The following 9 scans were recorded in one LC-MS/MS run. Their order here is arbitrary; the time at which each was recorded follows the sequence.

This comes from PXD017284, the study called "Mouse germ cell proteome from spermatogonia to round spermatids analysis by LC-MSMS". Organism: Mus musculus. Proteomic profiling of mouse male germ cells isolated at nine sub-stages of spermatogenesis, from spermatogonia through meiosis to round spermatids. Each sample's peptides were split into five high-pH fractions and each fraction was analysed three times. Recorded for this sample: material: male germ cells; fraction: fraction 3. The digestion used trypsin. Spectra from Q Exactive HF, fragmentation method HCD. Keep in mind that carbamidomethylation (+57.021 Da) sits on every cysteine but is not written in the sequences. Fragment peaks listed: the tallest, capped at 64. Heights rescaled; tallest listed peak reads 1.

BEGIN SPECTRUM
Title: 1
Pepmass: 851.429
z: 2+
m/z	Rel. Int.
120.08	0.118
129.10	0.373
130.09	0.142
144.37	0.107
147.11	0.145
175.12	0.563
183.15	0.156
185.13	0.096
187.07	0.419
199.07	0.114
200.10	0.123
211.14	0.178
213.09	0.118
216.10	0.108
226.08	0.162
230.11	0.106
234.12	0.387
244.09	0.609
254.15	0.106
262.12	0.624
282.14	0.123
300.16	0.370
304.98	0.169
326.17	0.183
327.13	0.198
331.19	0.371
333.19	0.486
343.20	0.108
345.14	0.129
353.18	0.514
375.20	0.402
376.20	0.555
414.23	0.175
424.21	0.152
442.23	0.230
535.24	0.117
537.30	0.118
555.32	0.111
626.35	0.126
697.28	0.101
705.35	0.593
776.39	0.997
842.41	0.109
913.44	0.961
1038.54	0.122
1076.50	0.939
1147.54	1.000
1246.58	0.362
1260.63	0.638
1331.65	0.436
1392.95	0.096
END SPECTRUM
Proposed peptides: {"EGLAALAYHAGLSDSAR": 0.99}
Assignments: y1 175.12; internal LA 185.13; b2 187.07; b3-H2O 282.14; b3 300.16; y3 333.19; b4-H2O 353.18; a5 414.23; b5-H2O 424.21; b5 442.23; y5 535.24; b6-H2O 537.30; b6 555.32; b7 626.35; y7 705.35; y8 776.39; y9 913.44; y10 1076.50; y11 1147.54; y12 1260.63; y13 1331.65
Recorded at 59.5 min

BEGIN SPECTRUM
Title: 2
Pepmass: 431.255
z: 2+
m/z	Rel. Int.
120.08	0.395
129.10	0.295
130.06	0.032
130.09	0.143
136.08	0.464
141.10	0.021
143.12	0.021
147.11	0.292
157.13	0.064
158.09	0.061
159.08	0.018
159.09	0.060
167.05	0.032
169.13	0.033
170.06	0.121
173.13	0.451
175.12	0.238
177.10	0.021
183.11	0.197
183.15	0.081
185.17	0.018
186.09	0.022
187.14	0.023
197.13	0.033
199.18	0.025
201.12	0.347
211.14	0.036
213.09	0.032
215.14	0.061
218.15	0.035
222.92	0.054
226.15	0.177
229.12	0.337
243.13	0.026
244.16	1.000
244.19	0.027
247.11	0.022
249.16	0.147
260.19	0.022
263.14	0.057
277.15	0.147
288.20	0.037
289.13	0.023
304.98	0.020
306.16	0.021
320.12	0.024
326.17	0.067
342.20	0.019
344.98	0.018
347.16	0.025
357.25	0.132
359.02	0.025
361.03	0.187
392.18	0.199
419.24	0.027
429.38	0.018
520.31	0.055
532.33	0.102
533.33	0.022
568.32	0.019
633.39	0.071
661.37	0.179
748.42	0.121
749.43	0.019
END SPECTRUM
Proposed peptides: {"LDLYLPK": 0.99}
Assignments: y1-H2O 129.10; y1-NH3 130.09; imm(Y) 136.08; y1 147.11; internal LP-CO 183.15; a2 201.12; internal LP 211.14; y2-H2O 226.15; b2 229.12; y2 244.16; internal LY-CO 249.16; internal LY 277.15; b3 342.20; y3 357.25; internal DLY 392.18; y4 520.31; y5 633.39; y6 748.42
Recorded at 59.1 min

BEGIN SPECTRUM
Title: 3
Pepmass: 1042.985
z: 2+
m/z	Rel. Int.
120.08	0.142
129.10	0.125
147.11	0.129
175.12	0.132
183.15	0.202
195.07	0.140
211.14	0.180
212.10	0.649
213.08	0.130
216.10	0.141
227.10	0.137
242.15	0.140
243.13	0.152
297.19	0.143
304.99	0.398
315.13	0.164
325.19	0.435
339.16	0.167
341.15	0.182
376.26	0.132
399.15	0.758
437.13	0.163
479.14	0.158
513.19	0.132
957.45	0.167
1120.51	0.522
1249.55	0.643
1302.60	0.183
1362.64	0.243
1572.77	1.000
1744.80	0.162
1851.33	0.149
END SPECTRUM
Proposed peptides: {"NPEGDPLLEYSTFNFWR": 0.99}
Assignments: imm(F) 120.08; y1 175.12; internal PL-CO 183.15; b2-NH3 195.07; internal PL 211.14; b2 212.10; internal DP 213.08; internal PE 227.10; internal LE 243.13; b3 341.15; internal PEGD 399.15; b5 513.19; y7 957.45; y8 1120.51; y9 1249.55; y10 1362.64; y12 1572.77; y14 1744.80
Recorded at 84.7 min

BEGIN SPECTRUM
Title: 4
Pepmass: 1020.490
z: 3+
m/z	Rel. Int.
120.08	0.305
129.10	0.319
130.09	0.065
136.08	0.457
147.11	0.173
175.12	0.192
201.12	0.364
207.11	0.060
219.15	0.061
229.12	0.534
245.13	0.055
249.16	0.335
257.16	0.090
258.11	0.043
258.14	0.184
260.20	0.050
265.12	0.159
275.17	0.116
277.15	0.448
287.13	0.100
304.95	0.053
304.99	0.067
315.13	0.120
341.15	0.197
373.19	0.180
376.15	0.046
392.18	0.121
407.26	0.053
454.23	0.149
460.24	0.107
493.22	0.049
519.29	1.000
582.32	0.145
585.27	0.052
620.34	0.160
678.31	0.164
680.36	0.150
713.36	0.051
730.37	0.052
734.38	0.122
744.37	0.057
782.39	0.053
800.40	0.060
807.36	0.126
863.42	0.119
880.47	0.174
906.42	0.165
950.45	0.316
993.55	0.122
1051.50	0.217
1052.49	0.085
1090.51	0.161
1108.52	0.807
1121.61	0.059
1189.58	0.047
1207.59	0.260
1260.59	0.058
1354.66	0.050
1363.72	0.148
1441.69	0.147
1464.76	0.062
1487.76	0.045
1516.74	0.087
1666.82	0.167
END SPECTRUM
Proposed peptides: {"VEYTGQEVKPENLMSFVGTSENTPFQK": 0.99}
Assignments: imm(F) 120.08; y1-H2O 129.10; y1-NH3 130.09; imm(Y) 136.08; y1 147.11; a2 201.12; b2 229.12; internal PF 245.13; y2-H2O 257.16; internal QE 258.11; y2-NH3 258.14; internal YT 265.12; y2 275.17; internal TGQ 287.13; internal GQE 315.13; internal PEN 341.15; internal PFQ 373.19; b3 392.18; internal PENL 454.23; b4 493.22; y4 519.29; internal PENLM 585.27; y5 620.34; b6 678.31; y6 734.38; b13²⁺ 744.37; b7 807.36; y7 863.42; b8 906.42; y8 950.45; y9 1051.50; y10-H2O 1090.51; y10 1108.52; y11-H2O 1189.58; y11 1207.59; b11 1260.59; y12 1354.66; y13 1441.69
Recorded at 76.4 min

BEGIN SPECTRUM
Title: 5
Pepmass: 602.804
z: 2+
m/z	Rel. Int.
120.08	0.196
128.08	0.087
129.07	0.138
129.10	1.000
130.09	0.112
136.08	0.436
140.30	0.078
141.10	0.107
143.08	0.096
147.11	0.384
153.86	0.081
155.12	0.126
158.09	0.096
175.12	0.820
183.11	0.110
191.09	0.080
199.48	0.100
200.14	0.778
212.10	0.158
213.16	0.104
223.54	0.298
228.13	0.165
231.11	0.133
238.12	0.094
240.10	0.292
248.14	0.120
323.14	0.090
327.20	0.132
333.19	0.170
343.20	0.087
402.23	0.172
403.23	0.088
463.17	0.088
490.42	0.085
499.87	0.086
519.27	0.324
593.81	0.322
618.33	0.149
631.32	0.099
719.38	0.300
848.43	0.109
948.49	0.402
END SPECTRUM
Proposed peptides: {"QQTQTVWGTR": 0.99}
Assignments: y1-NH3 158.09; y1 175.12; b2-NH3 240.10; y3 333.19; y4 519.27; y5 618.33; y6 719.38; y8 948.49
Recorded at 32.0 min

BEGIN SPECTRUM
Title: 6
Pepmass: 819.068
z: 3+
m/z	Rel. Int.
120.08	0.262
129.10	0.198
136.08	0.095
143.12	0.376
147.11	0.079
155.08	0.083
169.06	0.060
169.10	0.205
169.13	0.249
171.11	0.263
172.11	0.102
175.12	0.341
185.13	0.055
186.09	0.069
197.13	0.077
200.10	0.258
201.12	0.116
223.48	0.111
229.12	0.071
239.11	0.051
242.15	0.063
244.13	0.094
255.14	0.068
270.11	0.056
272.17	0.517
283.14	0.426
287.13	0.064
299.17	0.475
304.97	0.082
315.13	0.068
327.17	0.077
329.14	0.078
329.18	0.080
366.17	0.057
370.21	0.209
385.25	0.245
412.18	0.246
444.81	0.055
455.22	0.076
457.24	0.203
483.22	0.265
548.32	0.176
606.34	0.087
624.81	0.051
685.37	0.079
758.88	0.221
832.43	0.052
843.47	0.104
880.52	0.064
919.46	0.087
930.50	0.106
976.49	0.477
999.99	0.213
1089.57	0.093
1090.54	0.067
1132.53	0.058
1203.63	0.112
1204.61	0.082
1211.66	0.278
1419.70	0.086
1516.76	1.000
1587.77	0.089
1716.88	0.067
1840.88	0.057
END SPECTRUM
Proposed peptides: {"GLQASPGQEAPSENLGSFHYLPR": 0.99}
Assignments: imm(F) 120.08; imm(Y) 136.08; a2 143.12; internal PG 155.08; internal AP 169.10; b2 171.11; internal QA-CO 172.11; y1 175.12; internal GQ 186.09; internal QA 200.10; internal LQ 242.15; y2-NH3 255.14; y2 272.17; internal PGQ 283.14; internal QAS 287.13; b3 299.17; internal GQE 315.13; internal QEA 329.14; b4 370.21; y3 385.25; internal PGQE 412.18; b5 457.24; internal PGQEA 483.22; y4 548.32; y5 685.37; y13²⁺ 758.88; y7 919.46; y8 976.49; y18²⁺ 999.99; y9 1089.57; b22-NH3²⁺ 1132.53; y10 1203.63; y12 1419.70; y13 1516.76; y14 1587.77
Recorded at 61.8 min

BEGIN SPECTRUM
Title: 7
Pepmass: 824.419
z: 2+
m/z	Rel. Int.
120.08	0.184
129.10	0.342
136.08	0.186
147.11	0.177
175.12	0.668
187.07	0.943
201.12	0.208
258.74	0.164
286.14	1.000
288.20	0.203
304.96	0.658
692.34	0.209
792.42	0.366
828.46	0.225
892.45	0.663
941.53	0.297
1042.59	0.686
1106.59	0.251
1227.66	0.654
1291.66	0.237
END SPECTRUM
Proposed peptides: {"GEVAGQTLSLM[+15.9949]EQLR": 0.99}
Assignments: y1 175.12; b2 187.07; internal LS 201.12; b3 286.14; y2 288.20; y5 692.34; precursor-CH4SO²⁺ 792.42; y7-CH4SO 828.46; y7 892.45; y9-CH4SO 1042.59; y9 1106.59; y11-CH4SO 1227.66; y11 1291.66
Recorded at 54.4 min

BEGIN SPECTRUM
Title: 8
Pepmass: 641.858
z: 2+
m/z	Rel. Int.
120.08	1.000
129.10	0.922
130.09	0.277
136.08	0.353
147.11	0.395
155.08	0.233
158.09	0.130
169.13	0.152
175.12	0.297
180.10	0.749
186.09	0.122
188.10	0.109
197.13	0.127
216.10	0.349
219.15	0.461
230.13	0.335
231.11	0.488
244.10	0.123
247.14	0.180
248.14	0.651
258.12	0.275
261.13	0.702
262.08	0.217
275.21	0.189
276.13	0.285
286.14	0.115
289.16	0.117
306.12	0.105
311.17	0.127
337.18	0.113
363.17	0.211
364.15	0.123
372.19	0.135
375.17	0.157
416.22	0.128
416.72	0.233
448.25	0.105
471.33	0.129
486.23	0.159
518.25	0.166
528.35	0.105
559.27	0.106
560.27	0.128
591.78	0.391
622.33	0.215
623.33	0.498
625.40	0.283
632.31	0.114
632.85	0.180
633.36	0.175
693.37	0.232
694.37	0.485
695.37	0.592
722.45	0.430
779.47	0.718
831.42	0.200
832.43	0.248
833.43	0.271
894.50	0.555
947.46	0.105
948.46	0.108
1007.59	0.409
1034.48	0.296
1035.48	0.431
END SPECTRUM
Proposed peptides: {"QFIDGPPGPVKK": 0.99}
Assignments: imm(F) 120.08; y1-H2O 129.10; y1-NH3 130.09; y1 147.11; a2 248.14; b2-H2O 258.12; y2 275.21; b2 276.13; internal IDG 286.14; b3-NH3 372.19; internal PPGPV 448.25; y4 471.33; b4-H2O 486.23; y5 528.35; y6 625.40; precursor-H2O²⁺ 632.85; y7 722.45; y8 779.47; y9 894.50; y10 1007.59
Recorded at 33.6 min

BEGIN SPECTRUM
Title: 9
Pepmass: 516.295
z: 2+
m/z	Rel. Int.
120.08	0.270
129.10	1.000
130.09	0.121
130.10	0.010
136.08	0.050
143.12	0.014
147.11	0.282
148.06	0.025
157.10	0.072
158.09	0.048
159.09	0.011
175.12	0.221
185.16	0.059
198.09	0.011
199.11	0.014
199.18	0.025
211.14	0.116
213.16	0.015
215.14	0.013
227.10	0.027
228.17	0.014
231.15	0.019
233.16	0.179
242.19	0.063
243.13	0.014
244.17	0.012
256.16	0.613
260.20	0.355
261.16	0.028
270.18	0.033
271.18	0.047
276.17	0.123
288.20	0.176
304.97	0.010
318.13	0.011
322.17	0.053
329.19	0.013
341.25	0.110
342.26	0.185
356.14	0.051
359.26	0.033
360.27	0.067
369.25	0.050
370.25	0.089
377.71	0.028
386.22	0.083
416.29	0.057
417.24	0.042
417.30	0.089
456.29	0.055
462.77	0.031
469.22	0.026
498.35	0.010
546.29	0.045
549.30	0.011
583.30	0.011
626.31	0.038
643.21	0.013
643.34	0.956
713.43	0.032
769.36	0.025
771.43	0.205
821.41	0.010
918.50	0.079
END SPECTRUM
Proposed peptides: {"IFKPEELR": 0.99}
Assignments: imm(F) 120.08; y1-NH3 158.09; y1-NH3+i 159.09; y1 175.12; a2 233.16; b2 261.16; y2 288.20; y5²⁺ 322.17; internal PEE 356.14; y6-NH3²⁺ 377.71; y6²⁺ 386.22; y3 417.24; internal PEEL 469.22; y4 546.29; y5-NH3 626.31; y5 643.34; y6 771.43; y7 918.50
Recorded at 34.1 min